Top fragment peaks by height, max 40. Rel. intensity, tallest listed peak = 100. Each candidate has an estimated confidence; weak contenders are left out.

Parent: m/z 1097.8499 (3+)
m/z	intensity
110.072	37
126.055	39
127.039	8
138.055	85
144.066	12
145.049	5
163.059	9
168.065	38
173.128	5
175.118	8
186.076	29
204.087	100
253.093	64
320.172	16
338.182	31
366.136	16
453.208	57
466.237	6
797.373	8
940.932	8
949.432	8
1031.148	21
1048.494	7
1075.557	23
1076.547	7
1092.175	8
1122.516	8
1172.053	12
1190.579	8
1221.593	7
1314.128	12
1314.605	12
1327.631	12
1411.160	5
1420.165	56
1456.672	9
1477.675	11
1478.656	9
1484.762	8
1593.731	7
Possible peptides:
- SLHDPDGQVVTYVSEAHEHDGYLYLGSFR (confidence 99%)
Modifications: none | Elemental formula: C147H211N39O48 | Theoretical neutral mass: 3290.5269 Da | Precursor error: +0.3 ppm | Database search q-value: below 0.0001 | Taxon: Mus musculus | Measured neutral mass: 3290.528 Da | Residues whose order the peaks leave open: S1-H3, P5-D6, G7-Q8, T11-V13, S14-A16, G21-L25, G26-F28
Peak annotations:
175.118	y1+
466.237	y4+
1075.557	y9+
1190.579	y10+
1327.631	y11+
1456.672	y12+
1593.731	y13+
797.373	y13++
940.932	y16++
1122.516	y19++
1172.053	y20++
1221.593	y21++
1314.128	y23++
1420.165	y25++
1477.675	y26++
338.182	b3+
453.208	b4+
949.432	b9+
1048.494	b10+
1411.160	y25-H2O++
320.172	b3-H2O+
173.128	a2+
1092.175	precursor-NH3+++
253.093	int. HD
110.072	Imm-H

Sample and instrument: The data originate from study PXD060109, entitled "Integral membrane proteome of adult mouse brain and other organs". Source species: Mus musculus. Conditions of this sample: genotype: wild type; material: kidney; extract: integral membrane fraction (carbonate-extracted); time: adult. The proteins underwent trypsin digestion.